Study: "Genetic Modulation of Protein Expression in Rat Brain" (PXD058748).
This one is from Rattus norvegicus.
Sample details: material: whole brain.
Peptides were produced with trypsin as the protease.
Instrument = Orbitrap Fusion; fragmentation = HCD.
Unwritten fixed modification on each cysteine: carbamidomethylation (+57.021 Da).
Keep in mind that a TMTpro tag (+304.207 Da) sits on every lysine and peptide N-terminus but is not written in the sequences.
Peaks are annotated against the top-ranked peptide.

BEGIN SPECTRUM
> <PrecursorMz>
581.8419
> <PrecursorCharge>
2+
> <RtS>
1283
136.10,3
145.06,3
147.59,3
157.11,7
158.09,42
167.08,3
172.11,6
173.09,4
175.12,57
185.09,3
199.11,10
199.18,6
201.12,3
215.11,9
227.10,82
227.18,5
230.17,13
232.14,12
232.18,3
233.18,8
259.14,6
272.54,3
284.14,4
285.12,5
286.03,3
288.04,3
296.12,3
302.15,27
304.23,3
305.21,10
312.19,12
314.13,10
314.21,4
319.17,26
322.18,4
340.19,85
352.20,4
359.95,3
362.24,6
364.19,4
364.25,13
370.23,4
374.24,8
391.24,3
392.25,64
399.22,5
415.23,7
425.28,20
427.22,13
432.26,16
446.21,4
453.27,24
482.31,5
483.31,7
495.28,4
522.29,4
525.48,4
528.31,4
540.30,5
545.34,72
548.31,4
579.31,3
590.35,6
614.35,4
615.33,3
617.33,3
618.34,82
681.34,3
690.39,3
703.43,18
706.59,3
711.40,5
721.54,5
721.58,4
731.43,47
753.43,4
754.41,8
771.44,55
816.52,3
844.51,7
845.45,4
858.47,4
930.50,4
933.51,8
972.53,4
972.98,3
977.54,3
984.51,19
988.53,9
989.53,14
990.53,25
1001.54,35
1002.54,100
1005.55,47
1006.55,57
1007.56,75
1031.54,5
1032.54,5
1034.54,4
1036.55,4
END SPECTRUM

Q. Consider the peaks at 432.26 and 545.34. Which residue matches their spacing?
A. The observed gap, 113.08, agrees with the residue mass of leucine or isoleucine (L/I), 113.08.

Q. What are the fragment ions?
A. {"340.19": "internal PEI", "618.34": "b(3)", "545.34": "y(5)", "392.25": "b(1)", "175.12": "y(1)", "771.44": "y(7)", "731.43": "b(4)", "158.09": "y(1)-17", "302.15": "y(3)-17", "319.17": "y(3)", "453.27": "internal PEII", "703.43": "a(4)", "432.26": "y(4)", "364.25": "a(1)", "232.14": "y(2)", "305.21": "tag ion", "215.11": "y(2)-17", "754.41": "y(7)-17", "844.51": "b(5)", "157.11": "y(1)-18", "415.23": "y(4)-17", "590.35": "a(3)", "540.30": "internal PEIIS", "528.31": "y(5)-17", "314.21": "internal IIS", "322.18": "internal PEI-18", "753.43": "y(7)-18", "816.52": "a(5)"}

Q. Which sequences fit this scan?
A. SPEIISGR
Estimated confidence: 0.99
Lower-ranked matches: -

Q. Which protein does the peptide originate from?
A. Mitochondrial pyruvate carrier 1 (Mpc1, P63031), residues 47 to 54 (other genes whose proteins hold it: 1).

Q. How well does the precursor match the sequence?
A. The error is +1.2 ppm, given a calculated m/z of 581.8412.

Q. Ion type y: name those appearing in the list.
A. y1, y2, y3, y4, y5 and y7.

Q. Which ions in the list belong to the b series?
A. b1, b3, b4 and b5.